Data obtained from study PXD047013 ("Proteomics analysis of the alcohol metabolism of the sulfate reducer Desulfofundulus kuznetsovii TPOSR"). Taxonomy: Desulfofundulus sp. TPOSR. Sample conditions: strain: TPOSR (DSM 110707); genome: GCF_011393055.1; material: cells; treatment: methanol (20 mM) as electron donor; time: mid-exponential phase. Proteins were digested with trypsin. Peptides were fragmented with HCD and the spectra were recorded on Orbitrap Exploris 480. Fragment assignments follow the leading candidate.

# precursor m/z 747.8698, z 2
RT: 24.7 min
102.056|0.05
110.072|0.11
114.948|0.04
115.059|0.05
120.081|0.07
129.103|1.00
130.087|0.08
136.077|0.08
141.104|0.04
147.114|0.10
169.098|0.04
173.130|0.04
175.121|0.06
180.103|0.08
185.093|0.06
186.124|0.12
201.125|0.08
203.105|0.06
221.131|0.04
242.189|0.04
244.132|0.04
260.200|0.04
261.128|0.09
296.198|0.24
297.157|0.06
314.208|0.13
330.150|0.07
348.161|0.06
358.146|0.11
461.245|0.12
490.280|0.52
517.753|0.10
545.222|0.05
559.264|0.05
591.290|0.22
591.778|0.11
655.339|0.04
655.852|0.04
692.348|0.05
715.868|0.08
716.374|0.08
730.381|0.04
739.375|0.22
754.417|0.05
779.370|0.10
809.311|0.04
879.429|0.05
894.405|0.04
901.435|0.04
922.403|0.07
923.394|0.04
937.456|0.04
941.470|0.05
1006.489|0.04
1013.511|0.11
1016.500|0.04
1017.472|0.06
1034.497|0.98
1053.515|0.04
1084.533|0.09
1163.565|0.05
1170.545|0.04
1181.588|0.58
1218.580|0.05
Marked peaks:
- y1, 175.121
- y4, 490.280
- y6, 692.348
- y7, 779.370
- y9, 937.456
- y10, 1034.497
- y10 2+, 517.753
- b2, 201.125
- b3, 314.208
- b4, 461.245
- b7, 716.374
- y10-H2O, 1016.500
- y10-NH3, 1017.472
- b3-H2O, 296.198
- b10-CH4SO, 941.470
- a2, 173.130
- precursor-CH4SO 2+, 715.868
- int SLM[Oxidation]-H2O, 330.150
- int SLM[Oxidation], 348.161
- int PGTSSD, 545.222
- immonium F, 120.081
Sequence: ISLM[Oxidation]PGTSSDPAFR (99%)
Explained intensity: 41%
Cleavages seen: 8 of 13
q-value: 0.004
Protein: Formate--tetrahydrofolate ligase (fhs, A0A1M6DXT7)
Residues: 558-571
Specificity: one end was not made by the enzyme